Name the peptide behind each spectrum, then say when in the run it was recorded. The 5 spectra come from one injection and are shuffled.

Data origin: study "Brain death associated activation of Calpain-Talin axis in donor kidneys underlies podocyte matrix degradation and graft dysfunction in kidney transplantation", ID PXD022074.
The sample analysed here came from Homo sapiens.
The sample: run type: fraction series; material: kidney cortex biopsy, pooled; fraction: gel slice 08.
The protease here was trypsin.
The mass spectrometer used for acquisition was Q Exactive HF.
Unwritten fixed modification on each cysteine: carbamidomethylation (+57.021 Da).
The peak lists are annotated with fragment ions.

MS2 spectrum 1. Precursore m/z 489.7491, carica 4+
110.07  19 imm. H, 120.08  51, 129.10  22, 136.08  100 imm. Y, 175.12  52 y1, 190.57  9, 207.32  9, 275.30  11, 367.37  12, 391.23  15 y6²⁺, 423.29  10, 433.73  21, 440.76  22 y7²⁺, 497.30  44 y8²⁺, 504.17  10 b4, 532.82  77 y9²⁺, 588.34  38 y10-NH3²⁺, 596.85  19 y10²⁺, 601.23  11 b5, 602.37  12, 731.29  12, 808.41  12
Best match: MQDEPYQALVAELHRR, 0.99
Recorded at 50.1 min

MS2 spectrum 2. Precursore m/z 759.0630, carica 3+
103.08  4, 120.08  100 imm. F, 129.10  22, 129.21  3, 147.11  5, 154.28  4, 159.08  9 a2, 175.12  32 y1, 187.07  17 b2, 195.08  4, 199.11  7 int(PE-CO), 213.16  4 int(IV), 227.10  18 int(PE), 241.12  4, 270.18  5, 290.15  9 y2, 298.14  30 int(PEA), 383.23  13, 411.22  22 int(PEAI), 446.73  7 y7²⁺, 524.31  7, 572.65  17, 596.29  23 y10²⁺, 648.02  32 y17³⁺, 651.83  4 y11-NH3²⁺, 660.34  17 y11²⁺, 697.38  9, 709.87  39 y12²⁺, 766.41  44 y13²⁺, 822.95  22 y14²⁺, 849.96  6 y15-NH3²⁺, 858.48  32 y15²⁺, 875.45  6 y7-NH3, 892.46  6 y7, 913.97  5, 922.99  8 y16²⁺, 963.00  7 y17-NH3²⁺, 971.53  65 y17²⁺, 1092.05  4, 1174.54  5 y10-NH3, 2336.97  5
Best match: DAFPEAIIVKPSDIFGREDR, 0.99
Recorded at 61.8 min

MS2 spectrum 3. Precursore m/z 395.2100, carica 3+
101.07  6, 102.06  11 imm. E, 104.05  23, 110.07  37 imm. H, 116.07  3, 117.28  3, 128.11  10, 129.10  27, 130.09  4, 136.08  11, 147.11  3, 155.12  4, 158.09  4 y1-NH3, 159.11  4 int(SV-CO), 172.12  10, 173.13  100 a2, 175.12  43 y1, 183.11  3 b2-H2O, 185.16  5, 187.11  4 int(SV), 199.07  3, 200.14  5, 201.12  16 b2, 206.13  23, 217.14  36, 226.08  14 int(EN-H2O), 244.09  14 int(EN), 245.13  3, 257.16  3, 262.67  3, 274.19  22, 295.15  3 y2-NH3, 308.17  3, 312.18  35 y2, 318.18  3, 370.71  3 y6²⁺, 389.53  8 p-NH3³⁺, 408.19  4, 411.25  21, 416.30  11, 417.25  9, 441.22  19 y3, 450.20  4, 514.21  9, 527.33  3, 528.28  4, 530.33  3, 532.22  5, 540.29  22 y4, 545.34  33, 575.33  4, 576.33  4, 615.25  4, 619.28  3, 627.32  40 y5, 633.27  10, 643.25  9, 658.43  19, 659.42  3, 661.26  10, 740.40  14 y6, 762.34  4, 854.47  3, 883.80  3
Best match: TVENLSVEHR, 0.90
Recorded at 27.1 min

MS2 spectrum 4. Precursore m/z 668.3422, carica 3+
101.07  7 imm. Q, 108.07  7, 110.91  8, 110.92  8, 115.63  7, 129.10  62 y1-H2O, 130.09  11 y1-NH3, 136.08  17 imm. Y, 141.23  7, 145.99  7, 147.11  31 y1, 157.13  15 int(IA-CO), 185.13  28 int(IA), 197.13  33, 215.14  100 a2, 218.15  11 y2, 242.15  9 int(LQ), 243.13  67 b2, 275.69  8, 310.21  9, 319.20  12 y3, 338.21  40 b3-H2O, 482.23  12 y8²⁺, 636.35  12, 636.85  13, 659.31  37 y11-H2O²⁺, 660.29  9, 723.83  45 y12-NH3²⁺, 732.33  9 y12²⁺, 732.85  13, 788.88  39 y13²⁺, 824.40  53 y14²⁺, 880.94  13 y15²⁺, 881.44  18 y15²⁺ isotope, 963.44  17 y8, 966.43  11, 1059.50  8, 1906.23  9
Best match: ELIALQEDKHNYETTAK, 0.99
Recorded at 35.1 min

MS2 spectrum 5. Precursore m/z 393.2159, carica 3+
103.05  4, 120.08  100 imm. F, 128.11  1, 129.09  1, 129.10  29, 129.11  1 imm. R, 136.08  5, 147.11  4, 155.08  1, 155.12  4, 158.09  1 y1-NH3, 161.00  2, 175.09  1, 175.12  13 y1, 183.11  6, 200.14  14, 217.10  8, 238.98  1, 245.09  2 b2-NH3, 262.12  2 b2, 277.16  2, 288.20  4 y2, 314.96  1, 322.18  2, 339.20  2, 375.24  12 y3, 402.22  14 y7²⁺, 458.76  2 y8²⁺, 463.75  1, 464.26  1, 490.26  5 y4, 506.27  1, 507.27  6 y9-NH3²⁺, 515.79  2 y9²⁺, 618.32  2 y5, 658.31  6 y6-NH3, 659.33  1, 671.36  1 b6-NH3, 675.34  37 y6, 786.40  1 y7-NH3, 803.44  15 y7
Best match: FNIKGQDSIR, 0.99
Recorded at 31.3 min